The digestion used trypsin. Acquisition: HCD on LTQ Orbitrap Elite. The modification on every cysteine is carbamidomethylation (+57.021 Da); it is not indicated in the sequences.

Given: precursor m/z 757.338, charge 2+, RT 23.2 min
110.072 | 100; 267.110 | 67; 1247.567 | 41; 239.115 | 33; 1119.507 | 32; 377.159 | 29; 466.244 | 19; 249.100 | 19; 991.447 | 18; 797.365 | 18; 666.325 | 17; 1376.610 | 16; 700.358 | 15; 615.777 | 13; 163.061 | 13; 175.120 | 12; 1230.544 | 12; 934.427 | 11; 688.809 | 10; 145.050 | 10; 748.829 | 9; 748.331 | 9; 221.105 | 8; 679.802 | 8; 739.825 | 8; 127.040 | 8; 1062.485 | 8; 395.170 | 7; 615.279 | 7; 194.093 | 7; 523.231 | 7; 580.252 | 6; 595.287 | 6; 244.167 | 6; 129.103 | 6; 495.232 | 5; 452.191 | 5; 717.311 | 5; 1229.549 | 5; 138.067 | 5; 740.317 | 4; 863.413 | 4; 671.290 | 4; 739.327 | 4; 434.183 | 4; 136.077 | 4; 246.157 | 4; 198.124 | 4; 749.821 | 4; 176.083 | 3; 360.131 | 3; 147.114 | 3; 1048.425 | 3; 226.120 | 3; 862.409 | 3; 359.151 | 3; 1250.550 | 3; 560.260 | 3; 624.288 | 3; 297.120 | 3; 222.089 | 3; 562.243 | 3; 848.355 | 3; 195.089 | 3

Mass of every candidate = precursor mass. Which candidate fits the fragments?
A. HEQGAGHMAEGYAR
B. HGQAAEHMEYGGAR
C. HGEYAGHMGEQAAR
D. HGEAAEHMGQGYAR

Option A, HEQGAGHMAEGYAR.

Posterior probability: 99%
Labelled peaks:
Imm-H: 110.072
b2: 267.110
y12: 1247.567
a2: 239.115
y11: 1119.507
b3-H2O: 377.159
y4: 466.244
b2-H2O: 249.100
y9: 991.447
y7: 797.365
y6: 666.325
y13: 1376.610
y12-NH3^2: 615.777
y1: 175.120
y12-NH3: 1230.544
y8: 934.427
y13^2: 688.809
precursor-NH3^2: 748.829
precursor-H2O^2: 748.331
y13-H2O^2: 679.802
y10: 1062.485
b3: 395.170
y12-H2O^2: 615.279
b5: 523.231
b6: 580.252
y5: 595.287
a5: 495.232
b4: 452.191
b7: 717.311
y12-H2O: 1229.549
b4-H2O: 434.183
Imm-Y: 136.077
y2: 246.157
b10: 1048.425
y11^2: 560.260
y12^2: 624.288
b6-H2O: 562.243
b8: 848.355
int. GH: 195.089